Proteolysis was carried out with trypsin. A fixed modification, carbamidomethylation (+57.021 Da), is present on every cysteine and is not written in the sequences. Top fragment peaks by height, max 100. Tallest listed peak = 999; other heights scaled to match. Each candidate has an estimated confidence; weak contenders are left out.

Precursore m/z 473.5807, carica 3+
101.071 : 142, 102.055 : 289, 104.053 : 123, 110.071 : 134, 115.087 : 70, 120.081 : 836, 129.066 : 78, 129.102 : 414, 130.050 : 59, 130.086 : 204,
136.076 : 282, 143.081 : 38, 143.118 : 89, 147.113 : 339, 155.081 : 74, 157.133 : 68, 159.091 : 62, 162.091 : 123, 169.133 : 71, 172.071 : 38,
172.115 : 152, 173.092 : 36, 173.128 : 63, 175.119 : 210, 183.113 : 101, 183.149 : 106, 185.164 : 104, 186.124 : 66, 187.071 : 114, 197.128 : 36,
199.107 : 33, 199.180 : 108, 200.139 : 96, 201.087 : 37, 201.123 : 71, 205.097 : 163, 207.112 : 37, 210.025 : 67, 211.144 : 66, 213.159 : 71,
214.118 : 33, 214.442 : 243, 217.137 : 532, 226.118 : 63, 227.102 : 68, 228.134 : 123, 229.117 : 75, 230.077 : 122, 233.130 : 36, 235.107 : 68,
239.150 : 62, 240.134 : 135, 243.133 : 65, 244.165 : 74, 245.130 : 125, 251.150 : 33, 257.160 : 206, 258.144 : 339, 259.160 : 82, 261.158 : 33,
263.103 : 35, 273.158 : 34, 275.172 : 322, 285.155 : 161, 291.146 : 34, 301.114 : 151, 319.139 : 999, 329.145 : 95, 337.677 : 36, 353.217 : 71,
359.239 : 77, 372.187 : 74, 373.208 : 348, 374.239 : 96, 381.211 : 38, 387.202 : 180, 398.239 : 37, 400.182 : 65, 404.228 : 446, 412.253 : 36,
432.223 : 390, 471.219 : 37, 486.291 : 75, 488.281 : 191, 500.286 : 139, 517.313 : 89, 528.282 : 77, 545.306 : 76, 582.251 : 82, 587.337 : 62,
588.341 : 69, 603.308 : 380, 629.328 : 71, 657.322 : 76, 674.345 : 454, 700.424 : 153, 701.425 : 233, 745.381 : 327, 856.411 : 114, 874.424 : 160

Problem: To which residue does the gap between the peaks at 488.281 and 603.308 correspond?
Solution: The difference is 115.027, which corresponds to aspartate (D), residue mass 115.027.

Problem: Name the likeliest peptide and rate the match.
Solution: FGNLIEAADNVQK
Probability correct: 99%
Other possibilities: n/a

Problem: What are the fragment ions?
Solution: 319.139 b3, 120.081 imm. F, 674.345 b6, 404.228 a4, 129.102 y1-H2O, 432.223 b4, 603.308 y5, 147.113 y1, 258.144 y2-NH3, 745.381 b7, 275.172 y2, 102.055 imm. E, 257.160 y2-H2O, 130.086 y1-NH3, 488.281 y4, 205.097 b2, 285.155 GNL internal, 874.424 y8, 301.114 ADN internal, 101.071 imm. Q, 856.411 y8-H2O, 374.239 y3, 329.145 DNV internal, 517.313 a5, 528.282 b5-NH3, 657.322 b6-NH3, 545.306 b5, 400.182 ADNV internal, 398.239 GNLI internal, 337.677 y6++, 291.146 a3